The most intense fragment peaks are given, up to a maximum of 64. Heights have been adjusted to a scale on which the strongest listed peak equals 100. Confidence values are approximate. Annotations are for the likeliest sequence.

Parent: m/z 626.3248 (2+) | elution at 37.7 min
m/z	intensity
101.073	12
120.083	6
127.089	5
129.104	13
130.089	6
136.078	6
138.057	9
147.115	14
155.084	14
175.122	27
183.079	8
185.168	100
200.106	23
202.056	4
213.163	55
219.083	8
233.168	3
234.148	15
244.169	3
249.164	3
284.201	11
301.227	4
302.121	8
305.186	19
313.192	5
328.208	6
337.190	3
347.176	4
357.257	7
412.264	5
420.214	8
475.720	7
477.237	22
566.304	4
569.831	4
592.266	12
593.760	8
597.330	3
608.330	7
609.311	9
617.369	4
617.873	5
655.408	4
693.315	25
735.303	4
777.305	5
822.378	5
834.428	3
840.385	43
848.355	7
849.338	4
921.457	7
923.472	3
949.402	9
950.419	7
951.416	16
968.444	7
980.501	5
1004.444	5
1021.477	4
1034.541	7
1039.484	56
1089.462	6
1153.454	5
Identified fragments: 101.073 = Q immonium, 120.083 = F immonium, 129.104 = y1-18, 130.089 = y1-17, 147.115 = y1, 185.168 = a2, 200.106 = int(AQ), 213.163 = b2, 234.148 = y2, 284.201 = b3, 305.186 = y3, 313.192 = int(IAQ), 347.176 = int(AQF), 412.264 = b4, 420.214 = y4, 475.720 = y9-18(2+), 477.237 = y5, 592.266 = y6, 693.315 = y7, 822.378 = y8-18, 840.385 = y8, 951.416 = y9-17, 968.444 = y9, 1021.477 = y10-18, 1039.484 = y10
Match: VIAQFTDGN(deam)ASK
Match confidence: 99%
Lower-ranked matches: none found
Mods: deamidation on N9
Elemental formula: C54H86N14O20
Theoretical neutral mass: 1250.6143 Da
Error: +16.6 ppm
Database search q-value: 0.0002
Organism: Brochothrix thermosphacta
Measured neutral mass: 1250.635 Da

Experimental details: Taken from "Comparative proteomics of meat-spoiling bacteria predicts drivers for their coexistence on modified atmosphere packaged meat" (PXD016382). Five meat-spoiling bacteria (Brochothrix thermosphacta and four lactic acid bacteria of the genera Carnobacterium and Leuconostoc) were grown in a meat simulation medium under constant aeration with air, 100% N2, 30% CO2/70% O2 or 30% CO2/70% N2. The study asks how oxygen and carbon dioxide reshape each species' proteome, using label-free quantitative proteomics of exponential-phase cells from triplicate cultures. Recorded for this sample: material: bacterial cells; medium: meat simulation medium; time: exponential growth phase. For digestion, trypsin was used. Measured on Q Exactive HF-X (HCD).